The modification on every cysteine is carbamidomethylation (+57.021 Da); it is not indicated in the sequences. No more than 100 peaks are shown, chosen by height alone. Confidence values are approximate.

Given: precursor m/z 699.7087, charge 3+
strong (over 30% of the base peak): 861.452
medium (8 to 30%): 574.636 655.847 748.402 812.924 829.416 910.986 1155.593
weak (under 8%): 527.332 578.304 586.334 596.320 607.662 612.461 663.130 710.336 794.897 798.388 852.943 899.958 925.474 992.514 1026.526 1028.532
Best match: IYVPEGKPLRDNPNESLR
Match confidence: probable
Other possibilities: none close
Modified residues: none
Formula: C92H149N27O29
Theoretical neutral mass: 2096.1015 Da
Precursor error: +1.3 ppm
Matched intensity: 80%
Neutral mass: 2096.104 Da
Assigned peaks: 861.45 [y15++]; 574.64 [y15+++]; 910.99 [y16++]; 748.40 [y13++]; 829.42 [y7]; 812.92 [y14++]; 655.85 [y11++]; 852.94 [b15-H2O++]; 992.51 [y17++]; 607.66 [y16+++]

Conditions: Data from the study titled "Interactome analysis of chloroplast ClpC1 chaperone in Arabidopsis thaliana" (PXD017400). The sample originates from Arabidopsis thaliana. The proteins underwent trypsin digestion. Spectra from Q Exactive.